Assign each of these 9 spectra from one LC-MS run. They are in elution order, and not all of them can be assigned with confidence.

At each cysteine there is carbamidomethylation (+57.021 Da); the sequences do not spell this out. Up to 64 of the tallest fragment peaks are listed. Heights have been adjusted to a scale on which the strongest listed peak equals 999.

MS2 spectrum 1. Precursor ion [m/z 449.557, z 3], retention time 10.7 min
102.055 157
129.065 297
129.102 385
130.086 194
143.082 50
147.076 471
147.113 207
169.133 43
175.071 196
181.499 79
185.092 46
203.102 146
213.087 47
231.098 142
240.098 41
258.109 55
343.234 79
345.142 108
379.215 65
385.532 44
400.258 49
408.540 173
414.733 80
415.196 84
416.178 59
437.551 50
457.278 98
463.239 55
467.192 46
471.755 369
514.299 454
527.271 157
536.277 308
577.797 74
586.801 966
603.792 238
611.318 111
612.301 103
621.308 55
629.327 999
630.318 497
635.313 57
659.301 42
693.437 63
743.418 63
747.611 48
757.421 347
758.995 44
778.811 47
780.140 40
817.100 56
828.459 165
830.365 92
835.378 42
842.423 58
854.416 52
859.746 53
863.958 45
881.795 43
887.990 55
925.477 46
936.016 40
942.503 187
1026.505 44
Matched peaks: no assignments
Hits: unknown

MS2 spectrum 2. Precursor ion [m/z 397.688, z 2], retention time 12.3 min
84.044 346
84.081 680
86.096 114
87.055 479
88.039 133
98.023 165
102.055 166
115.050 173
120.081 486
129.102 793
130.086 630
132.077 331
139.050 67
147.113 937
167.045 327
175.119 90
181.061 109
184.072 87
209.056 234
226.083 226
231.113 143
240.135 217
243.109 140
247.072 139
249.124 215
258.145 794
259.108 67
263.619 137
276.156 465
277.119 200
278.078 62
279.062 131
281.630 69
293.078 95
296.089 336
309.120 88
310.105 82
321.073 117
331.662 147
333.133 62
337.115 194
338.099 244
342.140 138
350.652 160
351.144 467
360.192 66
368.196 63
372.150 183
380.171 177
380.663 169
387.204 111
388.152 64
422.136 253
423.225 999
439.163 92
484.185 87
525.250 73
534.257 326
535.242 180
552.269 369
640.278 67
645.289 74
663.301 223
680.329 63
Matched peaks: no assignments
Hits: unknown

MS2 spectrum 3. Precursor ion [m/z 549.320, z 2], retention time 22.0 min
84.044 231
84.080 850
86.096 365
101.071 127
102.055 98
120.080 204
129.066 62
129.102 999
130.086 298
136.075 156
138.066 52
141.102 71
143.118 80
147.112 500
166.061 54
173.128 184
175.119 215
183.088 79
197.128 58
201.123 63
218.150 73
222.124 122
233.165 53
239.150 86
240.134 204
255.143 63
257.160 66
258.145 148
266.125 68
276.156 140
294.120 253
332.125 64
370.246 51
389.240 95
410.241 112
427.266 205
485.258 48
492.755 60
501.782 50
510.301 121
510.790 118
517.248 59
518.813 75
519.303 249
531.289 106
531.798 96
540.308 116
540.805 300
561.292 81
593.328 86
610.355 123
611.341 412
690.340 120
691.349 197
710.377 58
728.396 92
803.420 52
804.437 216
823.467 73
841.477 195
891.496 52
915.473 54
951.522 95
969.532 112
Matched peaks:
- y1 +K, 147.112
- y2 +E, 276.156
- y3 +L, 389.240
- y9, 969.532
- b9, 951.522
- y1-H2O, 129.102
- y1-NH3, 130.086
- y2-H2O, 258.145
- parent-H2O 2+, 540.308
- parent-NH3 2+, 540.805
- imm E-H2O, 84.044
- imm K-NH3, 84.080
- imm L/I, 86.096
- imm E, 102.055
Hits: {"KTTAHAVLEK": "65%"}

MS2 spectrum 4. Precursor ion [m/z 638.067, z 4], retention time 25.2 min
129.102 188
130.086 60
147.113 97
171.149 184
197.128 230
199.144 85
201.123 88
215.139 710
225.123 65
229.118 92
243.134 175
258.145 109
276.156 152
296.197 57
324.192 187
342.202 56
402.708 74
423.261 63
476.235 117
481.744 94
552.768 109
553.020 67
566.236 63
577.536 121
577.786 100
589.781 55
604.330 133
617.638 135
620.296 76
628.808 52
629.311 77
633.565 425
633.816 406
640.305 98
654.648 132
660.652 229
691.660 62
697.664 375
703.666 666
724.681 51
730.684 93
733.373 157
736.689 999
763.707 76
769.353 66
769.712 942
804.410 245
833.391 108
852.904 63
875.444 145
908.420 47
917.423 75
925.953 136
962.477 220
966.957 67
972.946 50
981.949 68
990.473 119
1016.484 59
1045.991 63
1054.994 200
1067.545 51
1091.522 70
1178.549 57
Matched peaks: no assignments
Hits: no peptide assigned

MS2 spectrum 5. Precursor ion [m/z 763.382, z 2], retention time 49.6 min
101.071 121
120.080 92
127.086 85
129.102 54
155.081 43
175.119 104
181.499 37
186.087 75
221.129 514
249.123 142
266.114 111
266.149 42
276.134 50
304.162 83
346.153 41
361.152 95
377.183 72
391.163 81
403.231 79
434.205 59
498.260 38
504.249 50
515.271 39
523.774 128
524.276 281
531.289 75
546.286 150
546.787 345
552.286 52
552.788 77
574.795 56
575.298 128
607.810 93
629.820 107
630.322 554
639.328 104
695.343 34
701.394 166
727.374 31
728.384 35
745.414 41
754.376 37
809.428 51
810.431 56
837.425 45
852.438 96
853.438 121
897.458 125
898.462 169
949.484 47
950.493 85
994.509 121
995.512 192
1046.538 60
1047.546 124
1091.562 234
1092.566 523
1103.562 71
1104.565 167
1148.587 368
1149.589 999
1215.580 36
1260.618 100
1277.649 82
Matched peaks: no assignments
Hits: unidentified

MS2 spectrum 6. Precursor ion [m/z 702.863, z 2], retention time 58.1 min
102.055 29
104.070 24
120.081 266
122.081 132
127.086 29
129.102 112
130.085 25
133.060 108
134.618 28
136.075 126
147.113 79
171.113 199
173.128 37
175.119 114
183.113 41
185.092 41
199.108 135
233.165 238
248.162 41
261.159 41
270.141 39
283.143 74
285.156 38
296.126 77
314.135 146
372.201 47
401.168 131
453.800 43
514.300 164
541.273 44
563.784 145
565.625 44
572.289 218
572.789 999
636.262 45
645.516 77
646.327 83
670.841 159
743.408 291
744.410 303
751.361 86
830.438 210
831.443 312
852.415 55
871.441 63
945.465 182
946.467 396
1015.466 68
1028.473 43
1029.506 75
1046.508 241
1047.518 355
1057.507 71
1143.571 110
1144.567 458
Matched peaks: no assignments
Hits: no confident match
Several fragments fit a peptide of similar m/z: LFPTDSPETLQR, charge 2, m/z 702.36; its peaks: y1 175.119, b2 261.159, y6 743.408, y7 830.438, y8 945.465, y9 1046.508, y10 1143.571

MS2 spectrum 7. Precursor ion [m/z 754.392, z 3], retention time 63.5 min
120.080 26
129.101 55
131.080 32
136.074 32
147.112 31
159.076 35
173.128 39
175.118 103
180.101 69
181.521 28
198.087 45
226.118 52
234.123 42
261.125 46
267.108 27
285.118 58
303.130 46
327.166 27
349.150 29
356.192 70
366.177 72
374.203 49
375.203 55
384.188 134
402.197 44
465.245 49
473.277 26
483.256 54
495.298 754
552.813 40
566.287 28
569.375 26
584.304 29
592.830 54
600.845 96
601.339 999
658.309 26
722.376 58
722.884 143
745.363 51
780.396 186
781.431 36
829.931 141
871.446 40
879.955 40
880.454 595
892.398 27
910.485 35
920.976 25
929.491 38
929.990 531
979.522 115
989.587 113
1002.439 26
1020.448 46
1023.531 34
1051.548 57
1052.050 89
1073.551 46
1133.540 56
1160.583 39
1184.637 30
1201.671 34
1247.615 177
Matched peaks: no assignments
Hits: no confident match

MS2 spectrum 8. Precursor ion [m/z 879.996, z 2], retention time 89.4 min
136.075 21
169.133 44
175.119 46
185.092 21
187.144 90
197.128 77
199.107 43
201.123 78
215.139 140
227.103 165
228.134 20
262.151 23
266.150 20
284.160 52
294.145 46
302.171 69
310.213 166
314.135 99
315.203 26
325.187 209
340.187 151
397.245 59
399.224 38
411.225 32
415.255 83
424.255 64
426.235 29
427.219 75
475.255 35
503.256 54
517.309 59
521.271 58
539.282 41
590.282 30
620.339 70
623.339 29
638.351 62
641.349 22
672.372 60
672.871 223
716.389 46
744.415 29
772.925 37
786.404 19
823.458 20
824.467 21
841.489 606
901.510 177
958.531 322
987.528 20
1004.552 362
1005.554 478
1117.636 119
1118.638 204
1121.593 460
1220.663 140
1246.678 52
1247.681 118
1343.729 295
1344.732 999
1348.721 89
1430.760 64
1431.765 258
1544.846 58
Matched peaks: no assignments
Hits: not identified

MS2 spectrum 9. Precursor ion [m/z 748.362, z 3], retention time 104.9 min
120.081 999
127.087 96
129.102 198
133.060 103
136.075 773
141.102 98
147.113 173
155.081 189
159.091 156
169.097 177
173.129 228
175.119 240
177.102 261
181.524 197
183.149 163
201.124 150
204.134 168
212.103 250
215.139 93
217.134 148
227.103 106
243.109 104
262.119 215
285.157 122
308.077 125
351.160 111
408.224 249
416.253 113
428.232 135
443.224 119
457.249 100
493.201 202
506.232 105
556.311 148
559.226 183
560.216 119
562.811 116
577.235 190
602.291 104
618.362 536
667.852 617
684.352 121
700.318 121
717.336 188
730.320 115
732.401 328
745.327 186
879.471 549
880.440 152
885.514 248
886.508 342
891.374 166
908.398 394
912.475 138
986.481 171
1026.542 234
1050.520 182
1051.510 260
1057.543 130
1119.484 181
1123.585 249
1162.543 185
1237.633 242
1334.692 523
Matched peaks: no assignments
Hits: no confident match
Several fragments fit a peptide of similar m/z: GFGGSGNPAYPGGPFFNPLGFGK, charge 3, m/z 748.03; its peaks: y1 147.113, y2 204.134, b3 262.119, y4 408.224, b7 577.235, y6 618.362, y7 732.401, b9 745.327, y8 879.471, y9 1026.542, b13 1119.484, y12 1237.633, y13 1334.692

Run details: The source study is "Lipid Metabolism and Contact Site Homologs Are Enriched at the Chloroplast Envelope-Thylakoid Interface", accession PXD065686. Origin (species): Lathyrus oleraceus. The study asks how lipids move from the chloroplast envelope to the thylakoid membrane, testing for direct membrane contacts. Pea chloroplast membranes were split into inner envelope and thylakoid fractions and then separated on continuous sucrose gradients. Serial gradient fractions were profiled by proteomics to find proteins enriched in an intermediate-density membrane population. Sample conditions: material: chloroplast membrane fraction; extract: sucrose gradient membrane fraction, in-gel tryptic digest. Enzymatic digestion was performed using trypsin. For these measurements the instrument was Orbitrap Eclipse.